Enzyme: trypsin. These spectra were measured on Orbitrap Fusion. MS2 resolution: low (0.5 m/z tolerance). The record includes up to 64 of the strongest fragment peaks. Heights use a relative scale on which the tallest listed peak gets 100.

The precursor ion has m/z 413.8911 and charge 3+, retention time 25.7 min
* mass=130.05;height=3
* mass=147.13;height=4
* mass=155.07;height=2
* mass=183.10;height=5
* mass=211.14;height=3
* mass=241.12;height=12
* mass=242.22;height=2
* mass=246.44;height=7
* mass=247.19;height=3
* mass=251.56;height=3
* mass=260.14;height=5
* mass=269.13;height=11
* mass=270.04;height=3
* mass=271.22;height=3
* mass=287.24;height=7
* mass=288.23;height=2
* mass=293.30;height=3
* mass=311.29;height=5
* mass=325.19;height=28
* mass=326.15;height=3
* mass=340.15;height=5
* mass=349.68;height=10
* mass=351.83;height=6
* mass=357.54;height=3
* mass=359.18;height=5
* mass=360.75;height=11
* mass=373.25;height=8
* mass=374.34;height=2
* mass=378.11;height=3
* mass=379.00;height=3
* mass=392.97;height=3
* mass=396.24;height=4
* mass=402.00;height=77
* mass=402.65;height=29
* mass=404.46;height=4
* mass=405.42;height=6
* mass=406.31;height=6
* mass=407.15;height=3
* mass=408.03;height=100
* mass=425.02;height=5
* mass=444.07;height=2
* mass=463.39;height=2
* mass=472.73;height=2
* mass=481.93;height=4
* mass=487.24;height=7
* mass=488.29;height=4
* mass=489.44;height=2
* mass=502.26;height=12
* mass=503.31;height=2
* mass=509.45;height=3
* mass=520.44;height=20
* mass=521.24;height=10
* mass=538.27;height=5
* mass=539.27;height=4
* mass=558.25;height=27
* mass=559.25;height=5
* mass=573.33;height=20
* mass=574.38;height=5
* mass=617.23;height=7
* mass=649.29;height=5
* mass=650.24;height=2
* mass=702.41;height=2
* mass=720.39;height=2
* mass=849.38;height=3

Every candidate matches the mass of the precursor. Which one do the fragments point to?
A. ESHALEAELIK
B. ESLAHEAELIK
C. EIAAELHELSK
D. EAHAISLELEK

A

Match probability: 99%
Annotation: {"147.13": "y1+", "260.14": "y2+", "373.25": "y3+", "502.26": "y4+", "573.33": "y5+", "287.24": "y5++", "702.41": "y6+", "351.83": "y6++", "538.27": "b5+", "130.05": "y1-NH3+", "649.29": "b6-H2O+", "325.19": "b6-H2O++", "360.75": "b7-H2O++", "849.38": "b8-H2O+", "374.34": "y3+ isotope", "574.38": "y5+ isotope", "650.24": "b6-H2O+ isotope"}